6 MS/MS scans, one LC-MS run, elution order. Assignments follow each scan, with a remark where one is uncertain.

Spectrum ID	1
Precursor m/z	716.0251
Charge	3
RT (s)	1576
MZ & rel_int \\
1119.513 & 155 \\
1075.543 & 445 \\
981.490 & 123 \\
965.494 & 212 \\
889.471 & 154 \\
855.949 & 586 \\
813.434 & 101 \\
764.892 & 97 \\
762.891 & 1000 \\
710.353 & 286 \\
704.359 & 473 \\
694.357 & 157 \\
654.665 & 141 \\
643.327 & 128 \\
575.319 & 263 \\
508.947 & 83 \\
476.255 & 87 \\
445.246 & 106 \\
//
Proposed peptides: {"ANSYSVHGAALGEK(+57.02)EVEATR": "40%"}
Marked peaks: [(476.255, "y4"), (575.319, "y5 +V"), (704.359, "y6 +E"), (889.471, "y7 +K(+57.02)"), (445.246, "y7++"), (1075.543, "y9 +GE"), (694.357, "y13++"), (762.891, "y14++ +H"), (855.949, "y16++ +SV"), (710.353, "p-NH3+++")]

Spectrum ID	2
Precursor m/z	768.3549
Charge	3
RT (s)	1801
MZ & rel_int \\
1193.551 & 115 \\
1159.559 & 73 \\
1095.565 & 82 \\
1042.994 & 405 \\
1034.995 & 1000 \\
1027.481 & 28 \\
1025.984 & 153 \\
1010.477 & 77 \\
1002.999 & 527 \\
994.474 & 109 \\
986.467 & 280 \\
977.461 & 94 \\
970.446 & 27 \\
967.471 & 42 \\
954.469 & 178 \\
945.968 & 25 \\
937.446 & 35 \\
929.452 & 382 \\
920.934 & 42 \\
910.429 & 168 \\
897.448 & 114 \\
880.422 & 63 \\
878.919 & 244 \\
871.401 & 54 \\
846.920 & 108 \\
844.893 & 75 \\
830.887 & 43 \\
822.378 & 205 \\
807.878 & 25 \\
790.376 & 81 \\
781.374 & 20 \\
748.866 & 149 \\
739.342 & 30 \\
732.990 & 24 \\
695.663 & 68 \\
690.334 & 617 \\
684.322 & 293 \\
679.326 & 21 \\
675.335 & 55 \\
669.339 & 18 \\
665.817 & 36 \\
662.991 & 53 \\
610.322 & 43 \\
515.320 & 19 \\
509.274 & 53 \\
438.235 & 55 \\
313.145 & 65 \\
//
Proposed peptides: {"AMPN(+0.98)IMM(+15.99)FRPADGNETAGAYK selected as M+1": "60%", "AMPNIMM(+15.99)FRPADGNETAGAYK selected as M+2": "25%"}
The 1 Da shift has two readings: isotope or deamidation.
Marked peaks, assuming the first: [(438.235, "y4"), (509.274, "y5 +A"), (610.322, "y6 +T"), (910.429, "y9 +GNE"), (1193.551, "y12 +PAD"), (675.335, "y13++ +R"), (748.866, "y14++ +F"), (822.378, "y15++ +M(+15.99)"), (790.376, "y15-CH4SO++")]

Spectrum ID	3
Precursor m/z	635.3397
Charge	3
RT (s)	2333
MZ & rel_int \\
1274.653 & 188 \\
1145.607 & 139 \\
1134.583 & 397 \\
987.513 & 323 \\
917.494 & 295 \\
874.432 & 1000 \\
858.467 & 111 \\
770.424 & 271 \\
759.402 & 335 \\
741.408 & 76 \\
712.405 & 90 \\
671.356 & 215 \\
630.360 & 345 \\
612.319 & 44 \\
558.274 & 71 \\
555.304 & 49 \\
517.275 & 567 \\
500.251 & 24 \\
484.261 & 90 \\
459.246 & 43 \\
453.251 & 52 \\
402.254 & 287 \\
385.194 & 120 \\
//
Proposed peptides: {"SK(+14.02)APC(+57.02)IVFIDEIDAVGR": "85%"}
Marked peaks: [(517.275, "y5"), (630.360, "y6 +I"), (759.402, "y7 +E"), (874.432, "y8 +D"), (987.513, "y9 +I"), (1134.583, "y10 +F"), (558.274, "b5"), (671.356, "b6 +I"), (770.424, "b7 +V"), (917.494, "b8 +F"), (459.246, "b8++"), (1145.607, "b10 +ID"), (1274.653, "b11 +E"), (500.251, "y5-NH3")]

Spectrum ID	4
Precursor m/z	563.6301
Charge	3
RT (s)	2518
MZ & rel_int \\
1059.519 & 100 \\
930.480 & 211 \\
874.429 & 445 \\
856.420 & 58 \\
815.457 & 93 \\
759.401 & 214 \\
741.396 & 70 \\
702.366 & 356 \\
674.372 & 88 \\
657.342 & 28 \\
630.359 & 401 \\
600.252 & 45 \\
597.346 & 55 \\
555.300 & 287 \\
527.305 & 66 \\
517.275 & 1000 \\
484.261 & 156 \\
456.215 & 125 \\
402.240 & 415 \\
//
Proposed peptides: {"APC(+71.04)IVFIDEIDAVGR": "65%"}
Marked peaks: [(517.275, "y5"), (630.359, "y6 +I"), (759.401, "y7 +E"), (874.429, "y8 +D"), (555.300, "b5"), (702.366, "b6 +F"), (815.457, "b7 +I"), (930.480, "b8 +D"), (1059.519, "b9 +E"), (741.396, "y7-H2O"), (856.420, "y8-H2O"), (527.305, "a5"), (674.372, "a6"), (484.261, "internal PC(+71.04)IV")]

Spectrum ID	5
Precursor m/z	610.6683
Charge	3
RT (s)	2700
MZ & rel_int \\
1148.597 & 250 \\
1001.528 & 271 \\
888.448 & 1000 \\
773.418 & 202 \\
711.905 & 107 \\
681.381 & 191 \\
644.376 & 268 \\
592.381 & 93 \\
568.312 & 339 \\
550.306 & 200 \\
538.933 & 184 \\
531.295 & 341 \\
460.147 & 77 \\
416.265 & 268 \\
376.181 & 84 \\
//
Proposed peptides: {"QAAPSIIFIDEIDAIGR selected as M+1": "99%"}
Marked peaks: [(416.265, "y4"), (531.295, "y5 +D"), (644.376, "y6 +I"), (773.418, "y7 +E"), (888.448, "y8 +D"), (1001.528, "y9 +I"), (1148.597, "y10 +F"), (568.312, "b6"), (550.306, "b6-H2O")]

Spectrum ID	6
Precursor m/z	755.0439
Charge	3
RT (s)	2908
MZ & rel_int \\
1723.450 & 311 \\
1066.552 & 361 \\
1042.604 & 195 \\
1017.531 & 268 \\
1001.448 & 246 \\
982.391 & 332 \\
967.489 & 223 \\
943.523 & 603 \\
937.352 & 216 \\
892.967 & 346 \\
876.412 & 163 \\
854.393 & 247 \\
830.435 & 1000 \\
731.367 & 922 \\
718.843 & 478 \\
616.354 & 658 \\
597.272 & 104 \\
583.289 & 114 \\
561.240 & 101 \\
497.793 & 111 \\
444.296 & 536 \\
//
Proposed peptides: no reliable match

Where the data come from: Taxonomy: Arabidopsis thaliana. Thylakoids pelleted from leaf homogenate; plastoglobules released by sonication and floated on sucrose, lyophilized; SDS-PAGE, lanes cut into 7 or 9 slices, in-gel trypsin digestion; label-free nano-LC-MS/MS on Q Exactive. Sample details: strain: Col-0; time: 2.5 weeks growth; medium: soil, 16 hour photoperiod. Protein cleavage by trypsin. Source instrument: Q Exactive.